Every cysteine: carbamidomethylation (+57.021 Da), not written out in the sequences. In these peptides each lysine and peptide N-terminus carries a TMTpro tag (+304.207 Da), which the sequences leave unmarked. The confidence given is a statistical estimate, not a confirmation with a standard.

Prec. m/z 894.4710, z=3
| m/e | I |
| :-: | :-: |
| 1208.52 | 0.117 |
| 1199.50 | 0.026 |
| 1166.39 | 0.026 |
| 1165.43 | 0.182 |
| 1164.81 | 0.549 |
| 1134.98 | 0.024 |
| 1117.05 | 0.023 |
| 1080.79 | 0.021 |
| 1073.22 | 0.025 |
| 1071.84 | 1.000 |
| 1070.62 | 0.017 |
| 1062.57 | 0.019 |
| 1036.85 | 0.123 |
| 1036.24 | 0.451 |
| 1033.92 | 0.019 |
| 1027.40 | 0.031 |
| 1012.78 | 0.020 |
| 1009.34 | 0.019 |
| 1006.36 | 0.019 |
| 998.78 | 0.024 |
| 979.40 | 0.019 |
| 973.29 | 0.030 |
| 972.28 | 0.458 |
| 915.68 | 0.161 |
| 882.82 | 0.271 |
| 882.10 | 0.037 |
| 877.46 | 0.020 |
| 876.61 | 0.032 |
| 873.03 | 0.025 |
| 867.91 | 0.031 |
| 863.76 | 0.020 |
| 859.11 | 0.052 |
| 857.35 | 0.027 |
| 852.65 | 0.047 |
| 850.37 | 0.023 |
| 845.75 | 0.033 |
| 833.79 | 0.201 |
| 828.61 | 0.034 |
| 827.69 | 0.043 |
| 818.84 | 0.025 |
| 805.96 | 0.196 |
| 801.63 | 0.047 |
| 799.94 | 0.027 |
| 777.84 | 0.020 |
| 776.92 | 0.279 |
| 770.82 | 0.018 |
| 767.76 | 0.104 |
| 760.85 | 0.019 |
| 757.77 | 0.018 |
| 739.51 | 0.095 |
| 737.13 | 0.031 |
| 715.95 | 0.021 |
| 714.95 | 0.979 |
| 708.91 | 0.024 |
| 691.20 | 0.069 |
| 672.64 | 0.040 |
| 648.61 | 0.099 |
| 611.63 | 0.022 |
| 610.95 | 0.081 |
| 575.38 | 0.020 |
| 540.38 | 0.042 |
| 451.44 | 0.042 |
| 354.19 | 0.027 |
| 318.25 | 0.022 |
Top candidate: VQSYEKEEDLLQAWSTF
Est. probability: 0.99
Modifications: only the fixed ones
Chemical formula: C110[13C]14H187N23[15N]4O38
Theoretical neutral mass: 2680.3881 Da
Mass error: +1.1 ppm
Bonds covered: 10 of 16
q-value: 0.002
Protein: DNA polymerase delta catalytic subunit (POLD1, P28340)
Location: 368-384
Precursor neutral mass: 2680.391 Da
Order taken from the database: V1-K6, T16-F17
Peak assignments: y3+ = 354.19 | y4+ = 540.38 | b6++ = 672.64 | b7++ = 737.13 | y6+ = 739.51 | b8++ = 801.63 | y7+ = 852.65 | b9++ = 859.11 | b10++ = 915.68 | b11++ = 972.28 | b12++ = 1036.24 | b13++ = 1071.84 | y9+ = 1080.79 | b14++ = 1164.81 | b15++ = 1208.52

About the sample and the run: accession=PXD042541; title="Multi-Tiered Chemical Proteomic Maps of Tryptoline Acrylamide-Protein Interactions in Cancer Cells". Taxonomy: Homo sapiens. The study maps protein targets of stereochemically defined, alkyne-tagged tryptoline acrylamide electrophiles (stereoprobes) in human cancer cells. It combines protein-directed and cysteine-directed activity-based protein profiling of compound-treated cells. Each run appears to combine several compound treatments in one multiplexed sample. Recorded for this sample: strain: Ramos; material: cells. The sample was digested using trypsin. Dissociation method: CID. Fragment m/z values are accurate only to about 0.5.